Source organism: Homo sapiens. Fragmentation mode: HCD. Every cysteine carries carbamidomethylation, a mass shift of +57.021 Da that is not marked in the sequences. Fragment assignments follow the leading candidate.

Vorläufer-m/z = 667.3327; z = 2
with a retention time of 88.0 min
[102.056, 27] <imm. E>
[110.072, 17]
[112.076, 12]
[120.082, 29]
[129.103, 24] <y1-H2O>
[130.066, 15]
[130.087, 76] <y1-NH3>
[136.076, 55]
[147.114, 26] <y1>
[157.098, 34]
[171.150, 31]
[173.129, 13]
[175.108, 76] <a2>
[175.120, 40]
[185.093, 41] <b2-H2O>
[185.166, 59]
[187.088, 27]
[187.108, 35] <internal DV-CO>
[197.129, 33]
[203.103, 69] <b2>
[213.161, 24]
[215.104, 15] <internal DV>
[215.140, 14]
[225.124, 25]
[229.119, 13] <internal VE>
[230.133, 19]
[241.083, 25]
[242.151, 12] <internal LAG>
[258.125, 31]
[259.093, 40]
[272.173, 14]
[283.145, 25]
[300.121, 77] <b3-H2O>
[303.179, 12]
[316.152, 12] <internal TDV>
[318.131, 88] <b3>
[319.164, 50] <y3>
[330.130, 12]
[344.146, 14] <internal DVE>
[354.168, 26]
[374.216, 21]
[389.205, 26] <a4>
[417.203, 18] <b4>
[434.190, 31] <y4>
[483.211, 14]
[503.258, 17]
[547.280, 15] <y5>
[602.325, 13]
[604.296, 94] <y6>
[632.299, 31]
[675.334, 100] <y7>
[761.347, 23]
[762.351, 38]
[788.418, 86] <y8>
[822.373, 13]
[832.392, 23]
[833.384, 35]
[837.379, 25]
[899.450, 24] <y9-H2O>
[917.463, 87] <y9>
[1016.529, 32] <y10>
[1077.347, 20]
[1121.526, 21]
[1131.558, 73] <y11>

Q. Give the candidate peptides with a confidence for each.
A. TTDVELAGLDGDK
How sure: 0.99